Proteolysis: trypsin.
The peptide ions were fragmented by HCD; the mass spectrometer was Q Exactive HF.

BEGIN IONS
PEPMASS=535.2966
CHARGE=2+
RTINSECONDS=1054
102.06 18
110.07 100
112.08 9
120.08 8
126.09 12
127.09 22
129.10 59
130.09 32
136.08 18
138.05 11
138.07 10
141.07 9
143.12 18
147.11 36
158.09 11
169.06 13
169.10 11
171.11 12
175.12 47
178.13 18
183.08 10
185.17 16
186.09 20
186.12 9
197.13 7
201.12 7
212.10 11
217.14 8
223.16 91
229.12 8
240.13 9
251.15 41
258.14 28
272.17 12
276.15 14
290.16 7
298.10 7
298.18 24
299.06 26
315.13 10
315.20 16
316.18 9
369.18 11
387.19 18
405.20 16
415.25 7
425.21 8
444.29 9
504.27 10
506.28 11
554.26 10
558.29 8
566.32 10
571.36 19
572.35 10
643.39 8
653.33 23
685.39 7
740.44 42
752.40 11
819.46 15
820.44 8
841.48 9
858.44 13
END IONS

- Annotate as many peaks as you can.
  102.06 -> immonium E; 110.07 -> immonium H; 129.10 -> y1-H2O; 130.09 -> y1-NH3; 147.11 -> y1; 223.16 -> a2; 251.15 -> b2; 258.14 -> y2-H2O; 276.15 -> y2; 298.18 -> internal ITT-H2O; 316.18 -> internal ITT; 387.19 -> y3-H2O; 405.20 -> y3; 415.25 -> internal TTLV; 504.27 -> y4; 566.32 -> b5

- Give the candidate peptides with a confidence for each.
  HITTLVEEK
ID confidence: secure
Further peaks fit a co-eluting peptide: ANEVVESYR/2 at m/z 533.76, with 175.12 -> y1; 186.09 -> b2; 315.13 -> b3; 425.21 -> y3; 554.26 -> y4; 653.33 -> y5; 752.40 -> y6